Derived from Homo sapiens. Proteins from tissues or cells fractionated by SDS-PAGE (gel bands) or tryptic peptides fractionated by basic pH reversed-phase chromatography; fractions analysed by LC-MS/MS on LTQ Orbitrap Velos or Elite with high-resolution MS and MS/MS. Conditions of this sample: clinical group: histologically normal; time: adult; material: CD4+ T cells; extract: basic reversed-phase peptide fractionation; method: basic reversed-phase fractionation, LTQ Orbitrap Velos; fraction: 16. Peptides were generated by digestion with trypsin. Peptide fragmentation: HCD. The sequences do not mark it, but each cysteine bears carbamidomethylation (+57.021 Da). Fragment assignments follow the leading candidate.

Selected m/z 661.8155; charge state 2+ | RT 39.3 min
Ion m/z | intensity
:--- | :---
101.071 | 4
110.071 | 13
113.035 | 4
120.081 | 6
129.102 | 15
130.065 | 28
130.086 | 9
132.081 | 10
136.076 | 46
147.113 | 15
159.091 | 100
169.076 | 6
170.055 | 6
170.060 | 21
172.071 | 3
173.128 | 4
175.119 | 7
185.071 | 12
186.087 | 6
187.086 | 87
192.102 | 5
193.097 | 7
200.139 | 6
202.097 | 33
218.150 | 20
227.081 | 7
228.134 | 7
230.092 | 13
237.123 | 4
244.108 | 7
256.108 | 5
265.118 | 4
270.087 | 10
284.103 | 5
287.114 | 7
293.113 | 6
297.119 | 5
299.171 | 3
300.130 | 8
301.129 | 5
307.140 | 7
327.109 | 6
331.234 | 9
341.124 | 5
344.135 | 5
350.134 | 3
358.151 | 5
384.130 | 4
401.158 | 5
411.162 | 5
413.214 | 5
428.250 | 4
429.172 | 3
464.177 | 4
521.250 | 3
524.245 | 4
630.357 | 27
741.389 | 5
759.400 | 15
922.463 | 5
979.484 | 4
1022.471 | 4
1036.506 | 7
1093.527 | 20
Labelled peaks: 147.113 = y1; 218.150 = y2; 331.234 = y3; 630.357 = y6; 759.400 = y7; 922.463 = y8; 979.484 = y9; 1036.506 = y10; 1093.527 = y11; 230.092 = b1; 287.114 = b2; 344.135 = b3; 401.158 = b4; 129.102 = y1-H2O; 130.086 = y1-NH3; 200.139 = y2-H2O; 428.250 = y4-NH3; 741.389 = y7-H2O; 202.097 = a1; 172.071 = int GGG; 186.087 = int GQ; 228.134 = int NL; 265.118 = int YE-CO; 293.113 = int YE; 299.171 = int NLA; 300.130 = int GQN; 350.134 = int GYE; 413.214 = int GQNL; 429.172 = int EGQN; 101.071 = immonium Q; 136.076 = immonium Y; 159.091 = immonium W
Assignment: [+43.0058]-WGGGYEGQNLAK
Reliability: near certain
Modified residues: carbamylation on the N-terminus
Monoisotopic mass: 1321.6051 Da
Precursor mass error: +8.6 ppm
Matched intensity: 58%
Cleavages seen: 9 of 11
Observed mass: 1321.616 Da
Order taken from the database: G7-N9